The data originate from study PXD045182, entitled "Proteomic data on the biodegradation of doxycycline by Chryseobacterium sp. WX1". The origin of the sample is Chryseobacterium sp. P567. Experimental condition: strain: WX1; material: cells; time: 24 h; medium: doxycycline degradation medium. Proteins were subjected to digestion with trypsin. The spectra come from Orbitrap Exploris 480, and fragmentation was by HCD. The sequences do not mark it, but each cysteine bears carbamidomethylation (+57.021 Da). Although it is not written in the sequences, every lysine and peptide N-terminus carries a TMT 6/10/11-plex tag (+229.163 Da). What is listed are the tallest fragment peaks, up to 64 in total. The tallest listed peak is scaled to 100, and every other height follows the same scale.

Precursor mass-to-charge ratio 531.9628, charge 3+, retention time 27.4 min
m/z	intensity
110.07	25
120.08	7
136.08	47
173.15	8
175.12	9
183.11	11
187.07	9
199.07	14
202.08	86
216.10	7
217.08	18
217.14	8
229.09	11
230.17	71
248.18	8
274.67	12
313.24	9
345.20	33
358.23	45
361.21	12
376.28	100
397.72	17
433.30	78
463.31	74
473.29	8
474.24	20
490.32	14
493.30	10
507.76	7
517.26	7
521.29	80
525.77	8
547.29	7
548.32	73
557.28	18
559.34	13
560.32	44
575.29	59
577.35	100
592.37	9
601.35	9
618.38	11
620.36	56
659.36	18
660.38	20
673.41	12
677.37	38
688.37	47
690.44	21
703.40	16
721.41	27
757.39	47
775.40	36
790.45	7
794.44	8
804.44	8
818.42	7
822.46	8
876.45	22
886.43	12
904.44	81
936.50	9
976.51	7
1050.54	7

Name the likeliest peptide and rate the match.
N[Deamidated]ETLSELNSK (prob. 0.99)

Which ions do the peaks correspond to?
int. SE-H2O (199.07); int. SE (217.08); tag ion (230.17); b1 (345.20); y1 (376.28); y2 (463.31); b2 (474.24); a3 (547.29); b3-H2O (557.28); y3-H2O (559.34); y3-NH3 (560.32); b3 (575.29); y3 (577.35); a4 (660.38); y4-NH3 (673.41); b4 (688.37); y4 (690.44); b5-H2O (757.39); b5 (775.40); a6 (876.45); b6-H2O (886.43); b6 (904.44)